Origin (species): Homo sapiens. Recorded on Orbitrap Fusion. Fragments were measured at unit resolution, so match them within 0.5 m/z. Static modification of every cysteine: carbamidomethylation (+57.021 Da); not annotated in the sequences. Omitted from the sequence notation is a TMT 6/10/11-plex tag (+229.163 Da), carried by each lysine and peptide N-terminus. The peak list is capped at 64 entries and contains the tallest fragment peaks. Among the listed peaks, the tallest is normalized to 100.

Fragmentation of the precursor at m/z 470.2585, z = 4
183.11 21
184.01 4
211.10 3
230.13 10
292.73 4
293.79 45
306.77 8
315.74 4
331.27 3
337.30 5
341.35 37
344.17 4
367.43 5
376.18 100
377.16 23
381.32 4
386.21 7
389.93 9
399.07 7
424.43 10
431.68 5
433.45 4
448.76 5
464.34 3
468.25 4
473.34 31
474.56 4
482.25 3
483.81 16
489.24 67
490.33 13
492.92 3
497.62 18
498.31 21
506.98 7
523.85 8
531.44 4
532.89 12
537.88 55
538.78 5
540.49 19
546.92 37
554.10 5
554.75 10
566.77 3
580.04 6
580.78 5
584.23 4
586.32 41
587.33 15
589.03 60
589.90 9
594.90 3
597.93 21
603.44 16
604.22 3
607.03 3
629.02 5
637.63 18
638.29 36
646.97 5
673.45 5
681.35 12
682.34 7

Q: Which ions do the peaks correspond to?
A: 376.18 (y1 +K) | 489.24 (y2 +I) | 586.32 (y3 +P) | 293.79 (y3^2) | 673.45 (y4 +S) | 386.21 (b1 +R) | 306.77 (b3^2 +PE) | 546.92 (b7^2) | 603.44 (b8^2 +I) | 681.35 (b4-H3PO4) | 341.35 (b4-H3PO4^2) | 433.45 (b6-H3PO4^2) | 473.34 (b6-H2O^2) | 497.62 (b7-H3PO4^2) | 537.88 (b7-H2O^2) | 597.93 (b9-H3PO4^2) | 389.93 (b5-H3PO4^2 or b4^2) | 377.16 (y1 isotope) | 490.33 (y2 isotope) | 587.33 (y3 isotope)

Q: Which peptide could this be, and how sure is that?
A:
* RPES[Phospho]PSEISPIK, fairly confident, 85%
* RPESPS[Phospho]EISPIK, doubtful, 15%
The fragments leave the site open.

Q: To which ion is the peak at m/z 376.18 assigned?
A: m/z 376.18, ion y1, the last residue (K), charge 1+.

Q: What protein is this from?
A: Wings apart-like protein homolog (WAPL, Q7Z5K2), residues 218 to 229.

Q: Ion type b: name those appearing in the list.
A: b1, b3, b7 and b8.